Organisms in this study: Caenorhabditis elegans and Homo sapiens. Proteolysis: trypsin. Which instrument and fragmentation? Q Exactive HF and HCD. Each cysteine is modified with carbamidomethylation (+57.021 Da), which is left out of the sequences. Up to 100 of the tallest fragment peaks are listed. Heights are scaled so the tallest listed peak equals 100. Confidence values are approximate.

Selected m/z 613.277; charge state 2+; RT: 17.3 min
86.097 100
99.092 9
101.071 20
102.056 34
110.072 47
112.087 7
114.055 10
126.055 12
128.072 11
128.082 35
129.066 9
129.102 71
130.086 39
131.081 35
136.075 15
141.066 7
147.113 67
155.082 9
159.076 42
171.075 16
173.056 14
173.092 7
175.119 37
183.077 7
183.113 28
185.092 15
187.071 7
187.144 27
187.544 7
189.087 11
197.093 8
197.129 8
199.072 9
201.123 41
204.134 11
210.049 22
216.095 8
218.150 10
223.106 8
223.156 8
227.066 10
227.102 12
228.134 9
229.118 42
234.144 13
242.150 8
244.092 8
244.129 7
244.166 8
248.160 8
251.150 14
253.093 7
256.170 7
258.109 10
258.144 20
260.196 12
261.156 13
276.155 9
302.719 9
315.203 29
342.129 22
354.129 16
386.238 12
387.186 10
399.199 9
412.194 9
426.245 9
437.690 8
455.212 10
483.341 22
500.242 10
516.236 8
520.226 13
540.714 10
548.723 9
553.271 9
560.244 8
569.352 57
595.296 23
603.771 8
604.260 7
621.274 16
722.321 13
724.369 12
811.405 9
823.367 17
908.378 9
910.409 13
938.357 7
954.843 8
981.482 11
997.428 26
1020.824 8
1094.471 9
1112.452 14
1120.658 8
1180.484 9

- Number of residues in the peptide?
  Number of residues: 11.

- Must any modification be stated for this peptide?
  No, none.

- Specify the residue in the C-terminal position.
  Lysine, symbol K.

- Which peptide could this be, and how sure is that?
  LDSSTTTDEEK
Match confidence: 0.99
Other possibilities: none

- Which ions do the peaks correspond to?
  147.11 → y1
276.16 → y2
520.23 → y4
621.27 → y5
722.32 → y6
823.37 → y7
910.41 → y8
997.43 → y9
1112.45 → y10
229.12 → b2
129.10 → y1-H2O
130.09 → y1-NH3
258.14 → y2-H2O
387.19 → y3-H2O
201.12 → a2
86.10 → Imm-L/I
102.06 → Imm-E

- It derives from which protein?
  RING finger protein nhl-1 (nhl-1, Q03601, Caenorhabditis elegans), residues 662 to 672.